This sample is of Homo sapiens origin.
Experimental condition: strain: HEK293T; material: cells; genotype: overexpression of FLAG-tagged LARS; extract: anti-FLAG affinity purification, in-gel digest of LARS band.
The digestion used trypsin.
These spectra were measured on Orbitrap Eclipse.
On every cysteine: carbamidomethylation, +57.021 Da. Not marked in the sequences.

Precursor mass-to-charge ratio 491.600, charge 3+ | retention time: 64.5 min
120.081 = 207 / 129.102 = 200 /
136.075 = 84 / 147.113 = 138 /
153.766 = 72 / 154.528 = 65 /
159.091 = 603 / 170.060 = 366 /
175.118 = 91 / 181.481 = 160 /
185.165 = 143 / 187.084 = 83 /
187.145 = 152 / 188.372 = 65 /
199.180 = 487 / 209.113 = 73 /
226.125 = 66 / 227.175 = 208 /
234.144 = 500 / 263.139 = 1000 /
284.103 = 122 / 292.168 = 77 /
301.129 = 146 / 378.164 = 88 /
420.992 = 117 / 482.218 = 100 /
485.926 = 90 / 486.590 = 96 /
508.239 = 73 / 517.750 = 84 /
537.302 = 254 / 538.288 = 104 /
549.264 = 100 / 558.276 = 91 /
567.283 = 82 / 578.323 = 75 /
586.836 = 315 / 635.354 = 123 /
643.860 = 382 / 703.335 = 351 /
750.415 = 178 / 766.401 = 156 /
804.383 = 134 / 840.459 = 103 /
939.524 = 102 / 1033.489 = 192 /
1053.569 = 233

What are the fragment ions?
129.102 -> y1-H2O | 147.113 -> y1 | 159.091 -> W immonium | 234.144 -> y2 | 284.103 -> b2-NH3 | 301.129 -> b2 | 485.926 -> p-NH3+++ | 537.302 -> y10++ | 578.323 -> y11-NH3++ | 586.836 -> y11++ | 643.860 -> y12++ | 1053.569 -> b9

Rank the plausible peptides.
WNVSRPSLLADSK
Confidence: 99%

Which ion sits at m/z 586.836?
mz=586.836; ion=y11++; description=the last 11 residues (VSRPSLLADSK), charge 2+

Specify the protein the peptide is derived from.
Pre-mRNA-processing-splicing factor 8 (PRPF8, Q6P2Q9), residues 1637 to 1649.